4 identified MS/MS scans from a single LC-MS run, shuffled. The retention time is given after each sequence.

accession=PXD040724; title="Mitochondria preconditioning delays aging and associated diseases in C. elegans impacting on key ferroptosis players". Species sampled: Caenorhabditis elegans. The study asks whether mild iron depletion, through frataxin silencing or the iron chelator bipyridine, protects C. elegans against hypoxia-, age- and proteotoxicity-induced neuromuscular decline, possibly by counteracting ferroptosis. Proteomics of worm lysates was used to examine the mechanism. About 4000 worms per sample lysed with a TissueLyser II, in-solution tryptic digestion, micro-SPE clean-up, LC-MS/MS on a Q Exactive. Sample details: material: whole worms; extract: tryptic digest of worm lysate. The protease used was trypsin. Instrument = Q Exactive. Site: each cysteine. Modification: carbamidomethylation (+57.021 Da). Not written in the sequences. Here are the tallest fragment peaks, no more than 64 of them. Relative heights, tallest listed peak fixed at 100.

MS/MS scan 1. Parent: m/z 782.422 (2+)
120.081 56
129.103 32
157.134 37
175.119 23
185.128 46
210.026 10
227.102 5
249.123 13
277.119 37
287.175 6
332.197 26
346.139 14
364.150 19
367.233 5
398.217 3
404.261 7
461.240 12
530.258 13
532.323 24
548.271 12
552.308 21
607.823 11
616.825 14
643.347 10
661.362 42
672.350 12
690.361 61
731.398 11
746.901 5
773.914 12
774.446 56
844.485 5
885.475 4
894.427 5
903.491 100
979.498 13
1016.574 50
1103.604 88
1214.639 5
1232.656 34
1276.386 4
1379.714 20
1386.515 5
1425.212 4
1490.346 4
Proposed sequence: ALFESIELEQTKR
Certainty: 0.99
Matched peaks:
* 120.081 = F immonium
* 157.134 = a2
* 175.119 = y1
* 185.128 = b2
* 249.123 = int(FE-28)
* 277.119 = int(FE)
* 332.197 = b3
* 346.139 = int(FES-18)
* 364.150 = int(FES)
* 404.261 = y3
* 461.240 = b4
* 530.258 = b5-18
* 532.323 = y4
* 548.271 = b5
* 552.308 = y9^2
* 607.823 = y10-18^2
* 616.825 = y10^2
* 643.347 = b6-18
* 661.362 = b6
* 690.361 = y11^2
* 746.901 = y12^2
* 773.914 = precursor-17^2
* 774.446 = y6
* 885.475 = b8-18
* 903.491 = b8
* 1016.574 = y8
* 1103.604 = y9
* 1214.639 = y10-18
* 1232.656 = y10
* 1379.714 = y11
Retention time: 86.8 min

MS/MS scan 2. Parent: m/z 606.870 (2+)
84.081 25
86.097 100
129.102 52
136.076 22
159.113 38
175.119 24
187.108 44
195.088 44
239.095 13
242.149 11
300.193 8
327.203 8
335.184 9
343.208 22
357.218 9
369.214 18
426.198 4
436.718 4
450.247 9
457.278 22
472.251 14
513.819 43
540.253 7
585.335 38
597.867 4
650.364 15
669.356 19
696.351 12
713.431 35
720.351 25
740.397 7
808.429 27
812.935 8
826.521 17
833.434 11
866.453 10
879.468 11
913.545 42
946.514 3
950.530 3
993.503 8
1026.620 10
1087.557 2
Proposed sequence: SVISLKLEAPR
Certainty: 0.99
Matched peaks:
* 84.081 = K-17 immonium
* 86.097 = L/I immonium
* 159.113 = a2
* 175.119 = y1
* 187.108 = b2
* 300.193 = b3
* 343.208 = y3
* 357.218 = y6^2
* 369.214 = b4-18
* 457.278 = y8^2
* 472.251 = y4
* 513.819 = y9^2
* 585.335 = y5
* 597.867 = precursor-18^2
* 713.431 = y6
* 826.521 = y7
* 913.545 = y8
* 1026.620 = y9
Apparently also in the isolation window: SMNASASLFGAR, 2+, precursor 606.30. Ions: y4 450.247, y6 650.364, y8 808.429, y9 879.468
Retention time: 75.4 min

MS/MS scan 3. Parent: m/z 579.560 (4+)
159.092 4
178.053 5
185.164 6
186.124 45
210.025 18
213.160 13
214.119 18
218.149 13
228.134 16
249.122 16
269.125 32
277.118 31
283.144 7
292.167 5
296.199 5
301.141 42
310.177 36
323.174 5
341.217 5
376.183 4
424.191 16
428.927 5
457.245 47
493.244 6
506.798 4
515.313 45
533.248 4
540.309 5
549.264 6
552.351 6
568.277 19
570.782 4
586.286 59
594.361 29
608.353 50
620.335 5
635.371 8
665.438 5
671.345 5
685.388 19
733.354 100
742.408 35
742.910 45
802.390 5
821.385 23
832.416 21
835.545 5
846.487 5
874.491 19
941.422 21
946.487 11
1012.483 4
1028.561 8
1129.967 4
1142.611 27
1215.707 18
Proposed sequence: NVKPILVAHGWPGNVFEFYK
Certainty: 0.90
Matched peaks:
* 159.092 = W immonium
* 185.164 = int(LV-28)
* 186.124 = a2
* 213.160 = int(LV)
* 214.119 = b2
* 249.122 = int(FE-28)
* 269.125 = int(PGN)
* 277.118 = int(FE)
* 292.167 = y2-18
* 310.177 = y2
* 376.183 = int(VFE)
* 457.245 = y3
* 493.244 = y8-18^2
* 506.798 = b10-17^2
* 515.313 = b10^2
* 552.351 = b5
* 568.277 = y4-18
* 586.286 = y4
* 608.353 = b11^2
* 620.335 = b17^3
* 665.438 = b6
* 685.388 = b13^2
* 733.354 = y5
* 742.408 = b14^2
* 742.910 = b14^2+i
* 832.416 = y6
* 835.545 = b8
* 1215.707 = b11
Retention time: 127.5 min

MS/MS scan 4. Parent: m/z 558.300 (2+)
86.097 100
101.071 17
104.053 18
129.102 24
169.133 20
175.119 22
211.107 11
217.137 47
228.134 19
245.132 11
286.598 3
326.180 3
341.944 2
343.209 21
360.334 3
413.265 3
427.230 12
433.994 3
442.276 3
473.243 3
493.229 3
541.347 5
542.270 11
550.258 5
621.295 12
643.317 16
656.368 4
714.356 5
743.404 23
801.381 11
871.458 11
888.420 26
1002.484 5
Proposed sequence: IMQSDVVPAR
Certainty: 0.99
Matched peaks:
* 86.097 = L/I immonium
* 101.071 = Q immonium
* 104.053 = M immonium
* 175.119 = y1
* 217.137 = a2
* 245.132 = b2
* 326.180 = y3-17
* 343.209 = y3
* 427.230 = y8-18^2
* 442.276 = y4
* 541.347 = y5
* 656.368 = y6
* 743.404 = y7
* 871.458 = y8
Retention time: 46.9 min